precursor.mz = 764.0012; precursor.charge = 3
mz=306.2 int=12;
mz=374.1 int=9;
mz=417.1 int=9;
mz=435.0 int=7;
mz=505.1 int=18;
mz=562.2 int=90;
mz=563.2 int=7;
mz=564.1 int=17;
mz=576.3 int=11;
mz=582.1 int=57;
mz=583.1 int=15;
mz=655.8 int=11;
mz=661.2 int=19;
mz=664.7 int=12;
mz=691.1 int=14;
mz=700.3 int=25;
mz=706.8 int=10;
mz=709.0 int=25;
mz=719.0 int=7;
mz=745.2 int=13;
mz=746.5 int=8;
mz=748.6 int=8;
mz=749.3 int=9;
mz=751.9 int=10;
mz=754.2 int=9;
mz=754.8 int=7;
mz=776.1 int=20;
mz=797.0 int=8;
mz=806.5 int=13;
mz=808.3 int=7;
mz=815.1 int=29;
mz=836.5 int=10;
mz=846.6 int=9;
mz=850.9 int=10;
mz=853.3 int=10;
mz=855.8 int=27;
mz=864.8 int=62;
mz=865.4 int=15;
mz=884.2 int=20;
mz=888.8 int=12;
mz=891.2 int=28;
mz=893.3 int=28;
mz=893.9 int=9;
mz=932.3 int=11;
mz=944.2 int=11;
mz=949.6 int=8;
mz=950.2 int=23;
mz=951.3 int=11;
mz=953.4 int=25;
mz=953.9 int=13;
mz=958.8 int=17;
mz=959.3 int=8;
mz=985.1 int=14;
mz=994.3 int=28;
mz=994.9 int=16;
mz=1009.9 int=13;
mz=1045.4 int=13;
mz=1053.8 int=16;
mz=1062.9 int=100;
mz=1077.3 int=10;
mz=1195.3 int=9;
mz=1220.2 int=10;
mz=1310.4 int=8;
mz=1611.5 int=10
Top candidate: EAAIEALRDDEDADDVGMAHF
Certainty: near certain, 99%
Mass error: -1.7 ppm
Intensity explained: 59%
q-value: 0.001
Source protein: Protein CdcH (cdcH, Q9HPF0)
Residues: 676-696
Neutral mass: 2288.982 Da
Peptide ends: one end was not made by the enzyme
Order taken from the database: E1-A2, D9-E11
Annotation:
mz=306.2 int=12 [unassigned];
mz=374.1 int=9 [y3+];
mz=417.1 int=9 [unassigned];
mz=435.0 int=7 [unassigned];
mz=505.1 int=18 [y4+];
mz=562.2 int=90 [y5+];
mz=563.2 int=7 [y5+ isotope];
mz=564.1 int=17 [unassigned];
mz=576.3 int=11 [unassigned];
mz=582.1 int=57 [unassigned];
mz=583.1 int=15 [unassigned];
mz=655.8 int=11 [b12-H2O++];
mz=661.2 int=19 [y6+];
mz=664.7 int=12 [b12++];
mz=691.1 int=14 [unassigned];
mz=700.3 int=25 [b13++];
mz=706.8 int=10 [unassigned];
mz=709.0 int=25 [unassigned];
mz=719.0 int=7 [y13++];
mz=745.2 int=13 [unassigned];
mz=746.5 int=8 [unassigned];
mz=748.6 int=8 [unassigned];
mz=749.3 int=9 [unassigned];
mz=751.9 int=10 [unassigned];
mz=754.2 int=9 [unassigned];
mz=754.8 int=7 [unassigned];
mz=776.1 int=20 [y7+];
mz=797.0 int=8 [y14++];
mz=806.5 int=13 [unassigned];
mz=808.3 int=7 [unassigned];
mz=815.1 int=29 [b15++];
mz=836.5 int=10 [unassigned];
mz=846.6 int=9 [unassigned];
mz=850.9 int=10 [unassigned];
mz=853.3 int=10 [y15++];
mz=855.8 int=27 [b16-H2O++];
mz=864.8 int=62 [b16++];
mz=865.4 int=15 [unassigned];
mz=884.2 int=20 [b17-H2O++];
mz=888.8 int=12 [y16++];
mz=891.2 int=28 [y8+];
mz=893.3 int=28 [b17++];
mz=893.9 int=9 [unassigned];
mz=932.3 int=11 [unassigned];
mz=944.2 int=11 [y9-H2O+ or y17-H2O++];
mz=949.6 int=8 [unassigned];
mz=950.2 int=23 [unassigned];
mz=951.3 int=11 [unassigned];
mz=953.4 int=25 [y17++];
mz=953.9 int=13 [unassigned];
mz=958.8 int=17 [b18++];
mz=959.3 int=8 [unassigned];
mz=985.1 int=14 [unassigned];
mz=994.3 int=28 [b19++];
mz=994.9 int=16 [unassigned];
mz=1009.9 int=13 [y18++];
mz=1045.4 int=13 [y19++];
mz=1053.8 int=16 [unassigned];
mz=1062.9 int=100 [b20++];
mz=1077.3 int=10 [y10+];
mz=1195.3 int=9 [unassigned];
mz=1220.2 int=10 [unassigned];
mz=1310.4 int=8 [b12-H2O+];
mz=1611.5 int=10 [unassigned]

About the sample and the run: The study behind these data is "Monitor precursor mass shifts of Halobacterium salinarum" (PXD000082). The study's record names Halobacterium salinarum and Homo sapiens. The study monitors systematic precursor mass shifts in high-resolution LC-MS/MS proteomics data, using tryptic digests of Halobacterium salinarum NRC-1 lysates, including a gas vesicle-depleted lysate, and human lung adenocarcinoma cell line lysates. This run is a gas vesicle-depleted lysate of H. salinarum NRC-1. The sample: strain: NRC-1; material: gas vesicle-depleted cell lysate; medium: complex Halobacterium medium with trace metals (CM+). Proteins were digested with trypsin. Instrument: LTQ Orbitrap; fragmentation: CID. Fragment masses are of low resolution, good to about 0.5 m/z.